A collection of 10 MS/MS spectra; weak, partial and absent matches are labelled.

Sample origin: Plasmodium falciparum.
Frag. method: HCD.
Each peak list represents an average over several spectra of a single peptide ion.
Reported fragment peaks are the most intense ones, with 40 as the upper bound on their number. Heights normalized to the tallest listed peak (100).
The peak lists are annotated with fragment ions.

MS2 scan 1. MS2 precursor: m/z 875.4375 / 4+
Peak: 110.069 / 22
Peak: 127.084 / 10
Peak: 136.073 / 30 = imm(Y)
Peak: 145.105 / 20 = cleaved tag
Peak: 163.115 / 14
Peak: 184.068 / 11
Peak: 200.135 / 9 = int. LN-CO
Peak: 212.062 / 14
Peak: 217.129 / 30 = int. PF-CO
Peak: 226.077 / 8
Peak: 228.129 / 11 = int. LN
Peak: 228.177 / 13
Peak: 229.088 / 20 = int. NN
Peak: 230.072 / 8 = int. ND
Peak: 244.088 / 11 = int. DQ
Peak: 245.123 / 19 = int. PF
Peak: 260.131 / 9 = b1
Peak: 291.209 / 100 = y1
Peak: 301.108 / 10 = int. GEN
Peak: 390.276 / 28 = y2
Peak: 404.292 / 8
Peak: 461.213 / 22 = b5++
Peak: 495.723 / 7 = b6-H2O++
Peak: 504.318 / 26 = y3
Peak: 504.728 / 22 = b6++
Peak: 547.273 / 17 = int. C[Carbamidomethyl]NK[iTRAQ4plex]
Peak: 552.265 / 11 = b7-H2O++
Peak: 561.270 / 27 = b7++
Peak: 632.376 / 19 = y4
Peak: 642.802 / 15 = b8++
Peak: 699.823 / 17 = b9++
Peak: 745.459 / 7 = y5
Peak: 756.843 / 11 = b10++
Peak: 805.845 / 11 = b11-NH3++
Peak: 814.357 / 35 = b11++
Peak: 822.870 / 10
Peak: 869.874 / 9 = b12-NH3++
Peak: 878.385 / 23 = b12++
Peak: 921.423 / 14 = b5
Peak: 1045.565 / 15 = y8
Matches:
- [iTRAQ4plex]-DC[Carbamidomethyl]NK[iTRAQ4plex]DSIYNNDQLNNPFIGENIQNVK[iTRAQ4plex]: very strong

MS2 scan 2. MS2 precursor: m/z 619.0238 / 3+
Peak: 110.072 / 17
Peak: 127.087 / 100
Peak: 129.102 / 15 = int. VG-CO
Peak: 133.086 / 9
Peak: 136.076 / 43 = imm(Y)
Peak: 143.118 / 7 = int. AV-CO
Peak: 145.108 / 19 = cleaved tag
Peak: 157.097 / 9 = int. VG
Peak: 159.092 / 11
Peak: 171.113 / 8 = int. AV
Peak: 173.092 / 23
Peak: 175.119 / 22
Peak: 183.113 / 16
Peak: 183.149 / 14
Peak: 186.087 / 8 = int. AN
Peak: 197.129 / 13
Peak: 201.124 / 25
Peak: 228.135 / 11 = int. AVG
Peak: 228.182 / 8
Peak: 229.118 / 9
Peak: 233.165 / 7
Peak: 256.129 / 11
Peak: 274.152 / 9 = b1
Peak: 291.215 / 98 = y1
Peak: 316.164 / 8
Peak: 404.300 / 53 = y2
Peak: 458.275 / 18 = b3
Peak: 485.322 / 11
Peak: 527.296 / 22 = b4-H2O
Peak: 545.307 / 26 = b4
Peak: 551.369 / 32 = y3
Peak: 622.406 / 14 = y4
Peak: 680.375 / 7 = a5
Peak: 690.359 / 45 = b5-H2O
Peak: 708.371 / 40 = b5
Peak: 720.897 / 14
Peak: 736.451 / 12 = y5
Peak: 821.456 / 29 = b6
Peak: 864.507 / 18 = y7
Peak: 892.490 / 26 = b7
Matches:
- [iTRAQ4plex]-EIASYIAVGANAFLK[iTRAQ4plex]: very strong

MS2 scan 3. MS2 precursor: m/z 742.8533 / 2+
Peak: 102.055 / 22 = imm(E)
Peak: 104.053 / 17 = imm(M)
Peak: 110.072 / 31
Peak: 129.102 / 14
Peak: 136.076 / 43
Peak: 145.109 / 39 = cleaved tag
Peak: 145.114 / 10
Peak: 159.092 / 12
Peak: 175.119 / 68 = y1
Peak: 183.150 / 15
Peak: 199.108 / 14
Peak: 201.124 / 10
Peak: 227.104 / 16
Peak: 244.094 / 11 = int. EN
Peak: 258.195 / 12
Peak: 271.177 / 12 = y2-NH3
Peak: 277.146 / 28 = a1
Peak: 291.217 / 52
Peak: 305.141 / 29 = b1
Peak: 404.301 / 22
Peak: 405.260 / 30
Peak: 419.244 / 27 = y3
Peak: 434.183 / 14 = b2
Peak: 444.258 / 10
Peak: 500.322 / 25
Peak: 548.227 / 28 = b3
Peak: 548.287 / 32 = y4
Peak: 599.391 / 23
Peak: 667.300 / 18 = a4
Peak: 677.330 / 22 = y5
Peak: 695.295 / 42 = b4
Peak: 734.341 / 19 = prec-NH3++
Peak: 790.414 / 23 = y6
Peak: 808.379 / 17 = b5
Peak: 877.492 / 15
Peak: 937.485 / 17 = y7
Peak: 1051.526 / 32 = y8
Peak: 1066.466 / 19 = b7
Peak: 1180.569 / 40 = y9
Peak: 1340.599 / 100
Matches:
- [iTRAQ4plex]-C[Carbamidomethyl]ENFIEEMIR: very strong

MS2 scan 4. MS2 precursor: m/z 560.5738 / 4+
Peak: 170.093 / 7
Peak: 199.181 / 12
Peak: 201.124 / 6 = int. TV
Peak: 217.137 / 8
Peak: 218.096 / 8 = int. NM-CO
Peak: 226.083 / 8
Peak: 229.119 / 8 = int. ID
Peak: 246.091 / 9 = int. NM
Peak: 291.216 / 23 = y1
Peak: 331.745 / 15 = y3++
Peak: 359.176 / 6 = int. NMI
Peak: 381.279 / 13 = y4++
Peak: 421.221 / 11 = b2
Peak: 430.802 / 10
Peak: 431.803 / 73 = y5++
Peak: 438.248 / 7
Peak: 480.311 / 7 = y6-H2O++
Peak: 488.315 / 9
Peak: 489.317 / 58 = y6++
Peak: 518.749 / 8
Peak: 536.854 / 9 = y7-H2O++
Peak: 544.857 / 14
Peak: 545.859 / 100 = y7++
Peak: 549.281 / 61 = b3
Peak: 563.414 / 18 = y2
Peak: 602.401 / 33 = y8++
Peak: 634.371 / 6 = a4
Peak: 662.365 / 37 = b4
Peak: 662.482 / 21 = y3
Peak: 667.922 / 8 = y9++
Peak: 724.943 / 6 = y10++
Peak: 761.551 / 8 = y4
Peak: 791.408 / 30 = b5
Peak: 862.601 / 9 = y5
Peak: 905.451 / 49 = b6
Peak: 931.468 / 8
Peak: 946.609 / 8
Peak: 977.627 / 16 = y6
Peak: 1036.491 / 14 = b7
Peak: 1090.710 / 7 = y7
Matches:
- [iTRAQ4plex]-FEQLENMIIDTVVK[iTRAQ4plex]K[iTRAQ4plex]: very strong

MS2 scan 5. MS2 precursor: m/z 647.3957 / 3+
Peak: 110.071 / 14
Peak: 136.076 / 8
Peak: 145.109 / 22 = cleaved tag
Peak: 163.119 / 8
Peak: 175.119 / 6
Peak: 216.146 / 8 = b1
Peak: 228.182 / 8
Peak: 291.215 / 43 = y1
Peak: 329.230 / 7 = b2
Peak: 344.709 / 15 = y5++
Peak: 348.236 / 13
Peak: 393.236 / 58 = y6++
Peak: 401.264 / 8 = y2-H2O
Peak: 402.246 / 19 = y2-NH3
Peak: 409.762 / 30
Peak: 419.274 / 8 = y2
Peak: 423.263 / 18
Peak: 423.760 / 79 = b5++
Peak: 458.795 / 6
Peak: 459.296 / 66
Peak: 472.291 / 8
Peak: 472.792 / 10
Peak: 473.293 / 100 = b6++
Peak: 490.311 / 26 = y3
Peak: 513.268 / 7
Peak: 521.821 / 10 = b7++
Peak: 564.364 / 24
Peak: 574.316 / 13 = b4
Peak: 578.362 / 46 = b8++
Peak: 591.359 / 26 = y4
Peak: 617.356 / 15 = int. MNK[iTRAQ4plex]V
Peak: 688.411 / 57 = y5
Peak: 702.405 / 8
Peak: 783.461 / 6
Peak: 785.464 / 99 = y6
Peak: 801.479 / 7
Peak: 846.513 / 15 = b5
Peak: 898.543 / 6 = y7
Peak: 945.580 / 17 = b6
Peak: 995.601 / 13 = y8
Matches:
- [iTRAQ4plex]-ALMNK[iTRAQ4plex]VPLPPTAQK[iTRAQ4plex]: very strong

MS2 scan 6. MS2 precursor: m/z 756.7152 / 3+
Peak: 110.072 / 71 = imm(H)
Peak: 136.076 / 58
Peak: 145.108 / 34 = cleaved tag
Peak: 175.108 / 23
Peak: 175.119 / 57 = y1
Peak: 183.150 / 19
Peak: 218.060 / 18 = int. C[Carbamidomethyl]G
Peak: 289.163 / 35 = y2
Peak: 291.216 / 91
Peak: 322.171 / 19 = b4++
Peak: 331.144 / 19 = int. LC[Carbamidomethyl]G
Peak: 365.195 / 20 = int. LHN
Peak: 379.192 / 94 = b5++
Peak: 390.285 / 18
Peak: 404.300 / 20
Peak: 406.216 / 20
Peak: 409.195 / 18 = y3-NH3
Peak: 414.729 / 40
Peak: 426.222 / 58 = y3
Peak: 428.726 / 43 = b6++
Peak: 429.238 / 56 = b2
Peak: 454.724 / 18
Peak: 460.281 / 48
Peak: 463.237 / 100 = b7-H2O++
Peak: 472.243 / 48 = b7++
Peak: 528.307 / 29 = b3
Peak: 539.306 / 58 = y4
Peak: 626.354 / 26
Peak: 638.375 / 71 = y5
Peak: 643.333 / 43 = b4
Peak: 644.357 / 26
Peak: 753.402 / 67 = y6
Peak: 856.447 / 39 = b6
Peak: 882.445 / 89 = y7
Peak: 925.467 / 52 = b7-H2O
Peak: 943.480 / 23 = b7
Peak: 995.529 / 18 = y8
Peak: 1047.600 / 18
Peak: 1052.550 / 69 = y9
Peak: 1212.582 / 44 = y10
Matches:
- [iTRAQ4plex]-FHVDNVSLC[Carbamidomethyl]GIEDVLHNR: very strong

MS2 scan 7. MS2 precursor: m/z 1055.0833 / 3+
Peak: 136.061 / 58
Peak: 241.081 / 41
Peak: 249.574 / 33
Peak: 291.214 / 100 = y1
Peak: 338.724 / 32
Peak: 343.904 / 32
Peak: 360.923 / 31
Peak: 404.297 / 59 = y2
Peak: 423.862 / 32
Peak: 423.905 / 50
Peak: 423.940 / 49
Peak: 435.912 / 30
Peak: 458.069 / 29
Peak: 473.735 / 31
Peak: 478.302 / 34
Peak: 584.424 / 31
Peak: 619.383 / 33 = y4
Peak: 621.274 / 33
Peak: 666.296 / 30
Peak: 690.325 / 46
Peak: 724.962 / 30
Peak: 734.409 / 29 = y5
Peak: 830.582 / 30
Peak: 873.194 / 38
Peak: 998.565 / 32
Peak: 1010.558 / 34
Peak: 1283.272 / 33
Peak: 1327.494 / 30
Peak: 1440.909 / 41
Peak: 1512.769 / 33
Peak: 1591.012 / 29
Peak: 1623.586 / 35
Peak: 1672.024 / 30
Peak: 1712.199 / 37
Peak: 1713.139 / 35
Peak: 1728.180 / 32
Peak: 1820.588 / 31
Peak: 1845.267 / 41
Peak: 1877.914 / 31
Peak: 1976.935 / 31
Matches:
- [iTRAQ4plex]-E[Glu->pyro-Glu]GMEVLS[Phospho]S[Phospho]DEEEEEEYEEDNTLK[iTRAQ4plex]: weak
- [iTRAQ4plex]-E[Glu->pyro-Glu]GMEVLS[Phospho]SDEEEEEEY[Phospho]EEDNTLK[iTRAQ4plex]: very weak

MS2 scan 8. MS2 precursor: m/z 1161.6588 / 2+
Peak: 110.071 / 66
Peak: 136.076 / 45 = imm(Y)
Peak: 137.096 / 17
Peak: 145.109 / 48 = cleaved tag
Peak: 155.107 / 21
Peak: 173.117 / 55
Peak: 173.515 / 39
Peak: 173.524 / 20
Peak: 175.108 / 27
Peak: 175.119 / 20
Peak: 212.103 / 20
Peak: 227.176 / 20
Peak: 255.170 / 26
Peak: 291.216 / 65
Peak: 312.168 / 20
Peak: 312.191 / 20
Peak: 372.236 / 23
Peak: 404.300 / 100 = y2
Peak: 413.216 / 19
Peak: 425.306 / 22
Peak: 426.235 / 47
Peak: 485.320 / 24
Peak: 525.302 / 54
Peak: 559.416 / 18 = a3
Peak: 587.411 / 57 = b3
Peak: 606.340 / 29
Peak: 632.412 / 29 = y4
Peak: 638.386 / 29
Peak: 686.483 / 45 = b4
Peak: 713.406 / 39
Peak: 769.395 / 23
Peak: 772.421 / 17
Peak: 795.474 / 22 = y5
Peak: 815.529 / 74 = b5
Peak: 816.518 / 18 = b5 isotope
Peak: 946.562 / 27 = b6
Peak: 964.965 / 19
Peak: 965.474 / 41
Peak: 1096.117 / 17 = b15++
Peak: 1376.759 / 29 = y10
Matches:
- [iTRAQ4plex]-GIK[iTRAQ4plex]VEMPQLDQYLDK[iTRAQ4plex]L: very strong

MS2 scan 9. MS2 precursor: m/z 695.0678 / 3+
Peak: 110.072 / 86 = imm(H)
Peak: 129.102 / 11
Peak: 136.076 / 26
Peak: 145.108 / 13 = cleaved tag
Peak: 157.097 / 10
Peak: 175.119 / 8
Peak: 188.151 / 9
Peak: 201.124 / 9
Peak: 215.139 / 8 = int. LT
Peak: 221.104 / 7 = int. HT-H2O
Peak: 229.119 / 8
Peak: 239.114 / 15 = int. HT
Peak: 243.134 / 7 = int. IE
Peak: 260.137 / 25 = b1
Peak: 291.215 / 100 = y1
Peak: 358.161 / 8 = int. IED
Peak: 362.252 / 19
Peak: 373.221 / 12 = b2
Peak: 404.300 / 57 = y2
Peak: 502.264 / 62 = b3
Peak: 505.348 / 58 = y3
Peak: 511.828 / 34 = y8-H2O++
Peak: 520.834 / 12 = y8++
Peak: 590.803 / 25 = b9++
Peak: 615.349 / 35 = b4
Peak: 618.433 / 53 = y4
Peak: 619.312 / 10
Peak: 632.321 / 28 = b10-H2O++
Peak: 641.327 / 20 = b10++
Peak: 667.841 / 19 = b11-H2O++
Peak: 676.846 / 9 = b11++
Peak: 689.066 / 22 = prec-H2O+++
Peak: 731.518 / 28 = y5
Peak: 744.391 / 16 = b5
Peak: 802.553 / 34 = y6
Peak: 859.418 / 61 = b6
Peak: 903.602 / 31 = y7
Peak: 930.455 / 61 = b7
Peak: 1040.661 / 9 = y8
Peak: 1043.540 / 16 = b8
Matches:
- [iTRAQ4plex]-DIEIEDAIHTAILTLK[iTRAQ4plex]: very strong

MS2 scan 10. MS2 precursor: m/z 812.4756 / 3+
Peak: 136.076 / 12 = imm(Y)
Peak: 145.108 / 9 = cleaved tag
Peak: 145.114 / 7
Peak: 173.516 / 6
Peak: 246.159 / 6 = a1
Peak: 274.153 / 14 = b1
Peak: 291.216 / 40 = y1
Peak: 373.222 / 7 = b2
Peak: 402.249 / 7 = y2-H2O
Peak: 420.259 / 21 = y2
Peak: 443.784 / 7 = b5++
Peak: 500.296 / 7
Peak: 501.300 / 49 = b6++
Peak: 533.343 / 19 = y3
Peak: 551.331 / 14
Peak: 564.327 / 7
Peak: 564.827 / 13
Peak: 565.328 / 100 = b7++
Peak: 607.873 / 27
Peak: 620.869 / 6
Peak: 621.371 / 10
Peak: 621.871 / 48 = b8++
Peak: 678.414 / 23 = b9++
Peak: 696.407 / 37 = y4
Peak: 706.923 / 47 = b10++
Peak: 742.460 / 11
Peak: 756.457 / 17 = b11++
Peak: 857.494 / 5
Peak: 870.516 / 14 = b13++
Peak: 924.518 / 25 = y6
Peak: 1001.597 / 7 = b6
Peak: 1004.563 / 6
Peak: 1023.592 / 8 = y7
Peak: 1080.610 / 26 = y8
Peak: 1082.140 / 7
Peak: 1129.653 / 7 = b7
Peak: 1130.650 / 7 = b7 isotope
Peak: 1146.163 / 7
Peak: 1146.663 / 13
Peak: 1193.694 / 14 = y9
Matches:
- [iTRAQ4plex]-EVQLK[iTRAQ4plex]DQILGVLDYLEK[iTRAQ4plex]: very strong